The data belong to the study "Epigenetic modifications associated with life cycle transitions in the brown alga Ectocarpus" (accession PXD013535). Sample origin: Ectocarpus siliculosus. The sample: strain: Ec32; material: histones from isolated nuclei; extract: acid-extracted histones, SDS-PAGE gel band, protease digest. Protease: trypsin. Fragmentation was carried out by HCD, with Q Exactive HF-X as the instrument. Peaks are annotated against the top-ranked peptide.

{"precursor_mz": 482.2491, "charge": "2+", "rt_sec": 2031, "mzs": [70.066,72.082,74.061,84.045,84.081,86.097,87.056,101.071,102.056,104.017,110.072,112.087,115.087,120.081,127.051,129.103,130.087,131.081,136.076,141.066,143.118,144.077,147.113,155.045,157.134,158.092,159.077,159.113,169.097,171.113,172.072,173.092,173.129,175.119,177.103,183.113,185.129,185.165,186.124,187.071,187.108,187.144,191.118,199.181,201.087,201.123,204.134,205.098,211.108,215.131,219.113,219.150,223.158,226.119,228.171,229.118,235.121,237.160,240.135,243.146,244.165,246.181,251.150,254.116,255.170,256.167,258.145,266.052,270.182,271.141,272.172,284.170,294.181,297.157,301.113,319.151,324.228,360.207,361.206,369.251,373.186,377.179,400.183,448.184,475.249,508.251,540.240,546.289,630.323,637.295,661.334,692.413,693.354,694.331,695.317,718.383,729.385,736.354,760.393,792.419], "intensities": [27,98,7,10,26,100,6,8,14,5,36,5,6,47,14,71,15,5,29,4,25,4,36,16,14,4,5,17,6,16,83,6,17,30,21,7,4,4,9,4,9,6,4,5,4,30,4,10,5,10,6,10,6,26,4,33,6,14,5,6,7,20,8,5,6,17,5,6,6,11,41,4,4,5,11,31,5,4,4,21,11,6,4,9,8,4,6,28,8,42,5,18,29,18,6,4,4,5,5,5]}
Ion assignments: imm V (72.082); b2 (172.072); y1-H2O (129.103); imm F (120.081); y1 (147.113); y6 (693.354); y5 (546.289); imm K-NH3 (84.081); y2 (246.181); b2-NH3 (155.045); y1-NH3 (130.087); b3 (271.141); int. AND (301.113); int. FAND (448.184); y4 (475.249); a3 (243.146); imm N (87.056); b3-NH3 (254.116); y7 (792.419); a2 (144.077); int. ANDV (400.183); y3 (361.206); y2-H2O (228.171)
Suggested sequence: GNVFANDVK
ID confidence: 99%
PTMs: none; Elemental formula: C42H66N12O14; Theoretical neutral mass: 962.4821 Da; Intensity explained: 36%; Cleavages seen: 7 of 8; Protein match: Polymer-forming cytoskeletal protein (Esi_0411_0005, D7G0L1); Protein's organism: Ectocarpus siliculosus